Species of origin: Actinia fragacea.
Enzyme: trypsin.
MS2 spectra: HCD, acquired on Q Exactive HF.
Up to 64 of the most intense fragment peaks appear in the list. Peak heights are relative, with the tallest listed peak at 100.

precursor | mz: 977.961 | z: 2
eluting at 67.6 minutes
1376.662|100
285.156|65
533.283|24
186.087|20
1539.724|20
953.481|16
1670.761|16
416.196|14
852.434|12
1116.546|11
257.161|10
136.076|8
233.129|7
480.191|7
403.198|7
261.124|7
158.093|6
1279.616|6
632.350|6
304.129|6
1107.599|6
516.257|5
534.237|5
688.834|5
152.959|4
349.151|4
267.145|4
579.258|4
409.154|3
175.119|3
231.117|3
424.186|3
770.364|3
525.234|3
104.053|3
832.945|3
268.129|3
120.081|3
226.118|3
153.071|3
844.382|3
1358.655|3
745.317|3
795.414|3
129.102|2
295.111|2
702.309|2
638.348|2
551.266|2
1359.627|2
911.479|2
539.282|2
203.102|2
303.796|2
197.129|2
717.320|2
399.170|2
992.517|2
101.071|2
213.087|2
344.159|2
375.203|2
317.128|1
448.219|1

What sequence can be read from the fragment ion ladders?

The precursor at m/z 977.961 with charge 2+ has a neutral mass of 1953.907 Da.

y series | from C-terminus | start H2O + H+ (19.018):
y1 175.119: +156.101 = R
y? 533.283: +358.164 = an unassigned stretch
y? 632.350: +99.067 = V
y? 795.414: +163.064 = Y
y? 852.434: +57.020 = G
y? 953.481: +101.047 = T
y? 1116.546: +163.065 = Y
y? 1279.616: +163.070 = Y
y? 1376.662: +97.046 = P
y? 1539.724: +163.062 = Y
y? 1670.761: +131.037 = M
Subtract the last y ion from the whole peptide (MH+): 284.15 = a gap that fits Q + R (order open)

b series, read from the N-terminus, beginning at a proton (1.007):
b2 186.087: +185.080 = a gap that fits A + N, or G + Q (order open)
b3 285.156: +99.069 = V
b4 416.196: +131.040 = M
b5 579.258: +163.062 = Y

What the steps support is [185.080 Da]VMYPYYTGYV[358.164 Da]R; they leave the rest open.

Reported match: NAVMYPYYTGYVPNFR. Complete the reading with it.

185.080 = NA (calculated 185.080)
358.164 = PNF (calculated 358.164)
The peptide's calculated mass is 1953.908 Da.

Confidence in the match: 99%
Peaks accounted for:
- 104.05: imm M
- 120.08: imm F
- 136.08: imm Y
- 158.09: a(2)
- 175.12: y(1)
- 186.09: b(2)
- 197.13: VP internal
- 231.12: VM internal
- 233.13: YP-CO internal
- 257.16: a(3)
- 261.12: YP internal
- 267.15: b(3)-H2O
- 268.13: b(3)-NH3
- 285.16: b(3)
- 295.11: MY internal
- 399.17: b(4)-NH3
- 416.20: b(4)
- 424.19: YPY internal
- 516.26: y(4)-NH3
- 525.23: PYYT internal
- 533.28: y(4)
- 551.27: a(5)
- 579.26: b(5)
- 632.35: y(5)
- 688.83: y(11)²⁺
- 745.32: PYYTGY internal
- 770.36: y(12)²⁺
- 795.41: y(6)
- 852.43: y(7)
- 953.48: y(8)
- 1116.55: y(9)
- 1279.62: y(10)
- 1358.66: y(11)-H2O
- 1359.63: y(11)-NH3
- 1376.66: y(11)
- 1539.72: y(12)
- 1670.76: y(13)